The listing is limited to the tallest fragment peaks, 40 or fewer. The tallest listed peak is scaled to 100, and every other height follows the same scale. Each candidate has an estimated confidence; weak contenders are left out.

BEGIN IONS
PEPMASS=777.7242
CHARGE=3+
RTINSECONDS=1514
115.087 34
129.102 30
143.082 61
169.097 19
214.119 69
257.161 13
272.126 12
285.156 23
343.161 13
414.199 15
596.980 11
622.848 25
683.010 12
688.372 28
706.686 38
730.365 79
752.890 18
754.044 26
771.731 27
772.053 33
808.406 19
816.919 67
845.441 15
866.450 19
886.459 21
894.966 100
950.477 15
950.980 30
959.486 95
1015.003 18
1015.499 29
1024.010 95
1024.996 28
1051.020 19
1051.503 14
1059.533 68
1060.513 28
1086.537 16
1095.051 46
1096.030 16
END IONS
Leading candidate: AAAAEEGVQEMPERVMTIRSR
Confidence: near certain
Mods: none | Formula: C95H163N31O33S2 | Error: +1.6 ppm | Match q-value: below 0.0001 | Protein: TonB-dependent receptor (Amuc_0336, B2UMW9) | Protein positions: 40-60 | Protein's organism: Akkermansia muciniphila | Measured neutral mass: 2330.151 Da | Stretches of unproven order: P12-R21
Interpreted peaks: 115.087 (a2); 143.082 (b2); 214.119 (b3); 257.161 (a4); 272.126 (internal AAE); 285.156 (b4); 343.161 (internal AAAE); 414.199 (b5); 622.848 (y10²⁺); 688.372 (y11²⁺); 706.686 (y18³⁺); 730.365 (y19³⁺); 752.890 (y12²⁺); 754.044 (y20³⁺); 772.053 (p-NH3³⁺); 808.406 (y13-NH3²⁺); 816.919 (y13²⁺); 866.450 (y14²⁺); 886.459 (y15-NH3²⁺); 894.966 (y15²⁺); 950.477 (y16-H2O²⁺); 950.980 (y16-NH3²⁺); 959.486 (y16²⁺); 1015.003 (y17-H2O²⁺); 1015.499 (y17-NH3²⁺); 1024.010 (y17²⁺); 1051.020 (y18-NH3²⁺); 1059.533 (y18²⁺); 1086.537 (y19-NH3²⁺); 1095.051 (y19²⁺)

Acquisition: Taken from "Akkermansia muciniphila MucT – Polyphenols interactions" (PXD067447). Sample source (organism): Akkermansia muciniphila ATCC BAA-835. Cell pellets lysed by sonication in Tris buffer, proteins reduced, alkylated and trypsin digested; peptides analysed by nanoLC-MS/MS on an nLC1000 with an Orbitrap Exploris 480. The sample: strain: MucT (ATCC BAA-835); material: cells; medium: basal medium; treatment: vehicle control; time: 12 h. Proteins were proteolysed with trypsin. Recorded with HCD fragmentation (instrument: Orbitrap Exploris 480).